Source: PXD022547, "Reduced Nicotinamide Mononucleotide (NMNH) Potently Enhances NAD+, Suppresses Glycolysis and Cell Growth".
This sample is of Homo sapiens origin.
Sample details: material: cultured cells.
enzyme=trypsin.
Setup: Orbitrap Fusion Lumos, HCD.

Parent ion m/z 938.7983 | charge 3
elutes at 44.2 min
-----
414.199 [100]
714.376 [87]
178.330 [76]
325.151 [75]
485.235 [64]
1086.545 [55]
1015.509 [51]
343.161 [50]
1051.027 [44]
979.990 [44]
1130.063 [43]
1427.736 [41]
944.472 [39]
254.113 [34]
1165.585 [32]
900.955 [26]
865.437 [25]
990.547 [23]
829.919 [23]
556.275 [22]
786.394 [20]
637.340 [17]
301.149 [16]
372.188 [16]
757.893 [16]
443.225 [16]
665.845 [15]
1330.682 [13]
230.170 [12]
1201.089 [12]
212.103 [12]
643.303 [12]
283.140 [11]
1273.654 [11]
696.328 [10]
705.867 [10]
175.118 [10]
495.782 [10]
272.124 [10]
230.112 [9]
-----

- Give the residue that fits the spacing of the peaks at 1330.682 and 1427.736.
  Spacing 97.054 -> proline (P), residue mass 97.053.

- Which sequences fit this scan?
    (+42.01)-AASAAAASAAAASAASGSPGPGEGSAGGEK(+229.16)R 99%

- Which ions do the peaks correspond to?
  175.12 y1, 990.55 y8, 495.78 y8^2, 637.34 y11^2, 1330.68 y12, 665.85 y12^2, 1427.74 y13, 714.38 y13^2, 757.89 y14^2, 786.39 y15^2, 829.92 y16^2, 865.44 y17^2, 900.96 y18^2, 944.47 y19^2, 979.99 y20^2, 1015.51 y21^2, 1051.03 y22^2, 1086.55 y23^2, 1130.06 y24^2, 1165.59 y25^2, 1201.09 y26^2, 272.12 b3, 343.16 b4, 414.20 b5, 485.24 b6, 556.28 b7, 643.30 b8, 705.87 y13-NH3^2, 254.11 b3-H2O, 325.15 b4-H2O, 696.33 b9-H2O, 212.10 internal GPG, 230.11 internal ASA, 301.15 internal ASAA, 230.17 cleaved tag

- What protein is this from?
  Transcription intermediary factor 1-beta (TRIM28, Q13263), residues 2 to 32.

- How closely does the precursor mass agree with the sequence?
  -0.4 ppm, based on a calculated m/z of 938.7987.

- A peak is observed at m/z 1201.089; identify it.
  m/z 1201.089 is due to y26^2, that is, the last 26 residues (AASAAAASAASGSPGPGEGSAGGEKR), charge 2+.

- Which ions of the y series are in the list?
  y1, y8, y11, y12, y13, y14, y15, y16, y17, y18, y19, y20, y21, y22, y23, y24, y25 and y26.